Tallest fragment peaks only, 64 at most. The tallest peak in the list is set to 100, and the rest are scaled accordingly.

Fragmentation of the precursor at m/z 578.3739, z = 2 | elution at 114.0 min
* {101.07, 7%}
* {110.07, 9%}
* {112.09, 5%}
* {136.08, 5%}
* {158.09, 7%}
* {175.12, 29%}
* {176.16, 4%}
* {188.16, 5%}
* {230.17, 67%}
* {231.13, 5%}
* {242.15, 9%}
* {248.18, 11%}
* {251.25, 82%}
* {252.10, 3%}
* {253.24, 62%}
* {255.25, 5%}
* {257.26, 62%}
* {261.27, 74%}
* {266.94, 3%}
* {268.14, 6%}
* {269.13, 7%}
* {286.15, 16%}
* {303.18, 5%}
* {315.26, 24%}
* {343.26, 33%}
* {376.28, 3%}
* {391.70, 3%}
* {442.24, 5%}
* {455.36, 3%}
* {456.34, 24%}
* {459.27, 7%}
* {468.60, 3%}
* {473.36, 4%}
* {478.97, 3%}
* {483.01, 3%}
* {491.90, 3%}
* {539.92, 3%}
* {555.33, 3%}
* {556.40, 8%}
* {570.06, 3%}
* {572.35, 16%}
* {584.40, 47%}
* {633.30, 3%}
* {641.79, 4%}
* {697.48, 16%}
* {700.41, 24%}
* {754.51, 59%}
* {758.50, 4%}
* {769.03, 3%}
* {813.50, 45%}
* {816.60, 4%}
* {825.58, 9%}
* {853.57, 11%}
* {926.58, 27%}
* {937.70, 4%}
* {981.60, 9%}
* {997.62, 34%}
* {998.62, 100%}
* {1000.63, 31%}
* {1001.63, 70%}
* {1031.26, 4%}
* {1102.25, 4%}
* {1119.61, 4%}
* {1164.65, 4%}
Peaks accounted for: {"175.12": "y1", "303.18": "y2", "459.27": "y4", "572.35": "y5", "700.41": "y6", "813.50": "y7", "343.26": "b1", "456.34": "b2", "584.40": "b3", "697.48": "b4", "754.51": "b5", "853.57": "b6", "158.09": "y1-17", "286.15": "y2-17", "442.24": "y4-17", "555.33": "y5-17", "315.26": "a1", "556.40": "a3", "825.58": "a6", "101.07": "Q immonium", "112.09": "R-17 immonium", "230.17": "cleaved tag"}
Candidate sequences:
  [TMT6plex]-IIQLGVQR	very strong
Modifications: a TMT 6/10/11-plex tag on the N-terminus
Calculated mass: 1154.7338 Da
Precursor mass error: -0.5 ppm
Share of listed intensity explained: 40%
Bond coverage: 7 of 7
Protein match: 6-phosphofructokinase (MGAL_10B043406, A0A8B6H944)
Species: Mytilus galloprovincialis
Neutral mass: 1154.733 Da
Residues whose order the peaks leave open: none

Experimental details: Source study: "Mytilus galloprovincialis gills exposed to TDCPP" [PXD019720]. The sample is from Mytilus galloprovincialis. Recorded for this sample: run type: fraction series; material: gills; mixed conditions: control, solvent control (acetone) and TDCPP 10 µg/L at 7 and 28 days; extract: high pH reversed-phase peptide fraction; fraction: fraction 8. Protease for the digest: trypsin. Spectra were acquired on LTQ Orbitrap Elite.